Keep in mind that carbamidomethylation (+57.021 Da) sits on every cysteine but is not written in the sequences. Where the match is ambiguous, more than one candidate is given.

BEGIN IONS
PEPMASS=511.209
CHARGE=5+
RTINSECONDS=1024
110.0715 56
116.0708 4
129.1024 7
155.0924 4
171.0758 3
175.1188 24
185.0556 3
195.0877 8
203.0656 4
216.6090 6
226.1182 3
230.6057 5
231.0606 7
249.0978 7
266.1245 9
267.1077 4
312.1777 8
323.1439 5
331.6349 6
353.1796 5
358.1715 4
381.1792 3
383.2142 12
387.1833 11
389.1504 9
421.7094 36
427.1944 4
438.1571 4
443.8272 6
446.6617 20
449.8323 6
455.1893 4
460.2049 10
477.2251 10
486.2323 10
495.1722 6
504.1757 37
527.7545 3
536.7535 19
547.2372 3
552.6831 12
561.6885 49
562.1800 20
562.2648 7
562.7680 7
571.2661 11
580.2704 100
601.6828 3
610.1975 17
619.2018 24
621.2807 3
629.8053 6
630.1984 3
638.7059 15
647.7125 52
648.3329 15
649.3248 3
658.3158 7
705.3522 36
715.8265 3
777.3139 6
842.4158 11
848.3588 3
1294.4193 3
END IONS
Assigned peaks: 580.2704 [y10(2+)] | 110.0715 [immonium H] | 647.7125 [b12(2+)] | 561.6885 [b10(2+)] | 504.1757 [b9(2+)] | 705.3522 [y6] | 421.7094 [y7(2+)] | 619.2018 [b11(2+)] | 175.1188 [y1] | 446.6617 [b8(2+)] | 536.7535 [y9(2+)] | 610.1975 [b11-H2O(2+)] | 648.3329 [y5] | 638.7059 [b12-H2O(2+)] | 552.6831 [b10-H2O(2+)] | 383.2142 [y3] | 387.1833 [y10(3+)] | 842.4158 [y7] | 571.2661 [y10-H2O(2+)] | 460.2049 [b4] | 486.2323 [y8(2+)] | 477.2251 [y8-H2O(2+)] | 266.1245 [b2] | 389.1504 [b7(2+)] | 195.0877 [internal-GH] | 312.1777 [y2] | 658.3158 [y12(2+)] | 231.0606 [internal-DD] | 249.0978 [b2-NH3] | 495.1722 [b9-H2O(2+)] | 331.6349 [b6(2+)] | 629.8053 [y11(2+)] | 323.1439 [b3] | 353.1796 [y6(2+)] | 230.6057 [b4(2+)] | 358.1715 [y9(3+)] | 203.0656 [internal-SD] | 267.1077 [internal-EH] | 455.1893 [internal-STEH] | 547.2372 [b5] | 715.8265 [y13(2+)] | 1294.4193 [b12] | 527.7545 [y9-H2O(2+)] | 185.0556 [internal-SD-H2O]
Best match: HQGHSDDDDDDGVSTEHGHQAHR
Match probability: 99%
Chemical formula: C99H142N38O43; Intensity explained: 87%; Cleavages seen: 20 of 22; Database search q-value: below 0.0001

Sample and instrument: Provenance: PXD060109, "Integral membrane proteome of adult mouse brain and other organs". Sample species: Mus musculus. Peptides were produced with trypsin as the protease.